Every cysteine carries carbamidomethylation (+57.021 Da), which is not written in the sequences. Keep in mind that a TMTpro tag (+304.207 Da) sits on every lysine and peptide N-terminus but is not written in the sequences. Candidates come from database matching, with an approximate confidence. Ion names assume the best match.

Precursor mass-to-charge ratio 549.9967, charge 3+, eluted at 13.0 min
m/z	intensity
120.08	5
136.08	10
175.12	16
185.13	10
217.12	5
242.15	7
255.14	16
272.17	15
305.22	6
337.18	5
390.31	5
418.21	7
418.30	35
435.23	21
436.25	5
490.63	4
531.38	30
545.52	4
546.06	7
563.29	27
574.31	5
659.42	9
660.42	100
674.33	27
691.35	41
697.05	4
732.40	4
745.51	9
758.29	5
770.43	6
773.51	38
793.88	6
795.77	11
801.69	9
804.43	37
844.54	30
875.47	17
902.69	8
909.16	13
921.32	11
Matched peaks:
  660.42 b3
  691.35 y5
  773.51 b4
  804.43 y6
  418.30 b1
  844.54 b5
  531.38 b2
  563.29 y4
  674.33 y5-NH3
  435.23 y3
  875.47 y7
  255.14 y2-NH3
  175.12 y1
  272.17 y2
  185.13 int LA
  136.08 imm Y
  745.51 a4
  418.21 y3-NH3
  242.15 int LQ
  390.31 a1
Top hit: LLELALQQYPR
Chance of being right: 99%
Alternatives: none
Formula: C70[13C]7H127N17[15N]2O20; Calculated monoisotopic mass: 1646.9680 Da; Intensity explained: 79%; From protein: DnaJ homolog subfamily C member 1 (DNAJC1, Q96KC8); Taxon: Homo sapiens

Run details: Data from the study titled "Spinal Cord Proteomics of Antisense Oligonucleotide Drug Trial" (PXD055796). Taxon: Homo sapiens. Conditions of this sample: run type: fraction series; material: spinal cord tissue; extract: high-pH reversed-phase peptide fraction; fraction: 28. The proteins underwent trypsin digestion. Peptides were fragmented with HCD and the spectra were recorded on Orbitrap Astral.